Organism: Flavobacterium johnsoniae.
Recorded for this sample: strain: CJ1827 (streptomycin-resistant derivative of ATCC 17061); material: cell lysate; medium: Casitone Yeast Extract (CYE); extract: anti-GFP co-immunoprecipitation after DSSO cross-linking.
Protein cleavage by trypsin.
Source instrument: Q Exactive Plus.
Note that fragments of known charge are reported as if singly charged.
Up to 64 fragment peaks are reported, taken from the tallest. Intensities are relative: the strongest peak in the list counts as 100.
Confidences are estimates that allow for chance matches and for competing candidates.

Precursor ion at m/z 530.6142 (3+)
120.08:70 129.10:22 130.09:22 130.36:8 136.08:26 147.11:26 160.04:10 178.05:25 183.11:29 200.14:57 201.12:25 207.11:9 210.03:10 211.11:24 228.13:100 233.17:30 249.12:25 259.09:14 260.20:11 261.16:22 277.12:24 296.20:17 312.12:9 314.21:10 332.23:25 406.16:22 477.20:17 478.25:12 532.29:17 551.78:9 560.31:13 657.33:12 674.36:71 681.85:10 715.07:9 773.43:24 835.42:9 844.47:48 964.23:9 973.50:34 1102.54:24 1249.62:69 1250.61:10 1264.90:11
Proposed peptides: {"INIFEEAVNNNK[Carbamidomethyl]K": "90%"}
PTMs: carbamidomethylation on K12 | Formula: C69H112N20O23 | Error: -0.1 ppm | Explained intensity: 76% | Cleavages seen: 10 of 12 | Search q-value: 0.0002 | Neutral mass: 1588.821 Da | Stretches of unproven order: I1-N2
Peak annotations: 120.08 (imm F), 129.10 (y_1-H2O), 130.09 (y_1-NH3), 147.11 (y_1), 200.14 (a_2), 211.11 (b_2-NH3), 228.13 (b_2), 233.17 (int IF-CO), 249.12 (int FE-CO), 259.09 (int EE), 261.16 (int IF), 277.12 (int FE), 332.23 (y_2), 406.16 (int FEE), 477.20 (int FEEA), 478.25 (y_8-H2O^2+), 551.78 (y_9^2+), 560.31 (y_4), 657.33 (y_5-NH3), 674.36 (y_5), 681.85 (y_11^2+), 773.43 (y_6), 844.47 (y_7), 973.50 (y_8), 1102.54 (y_9), 1249.62 (y_10)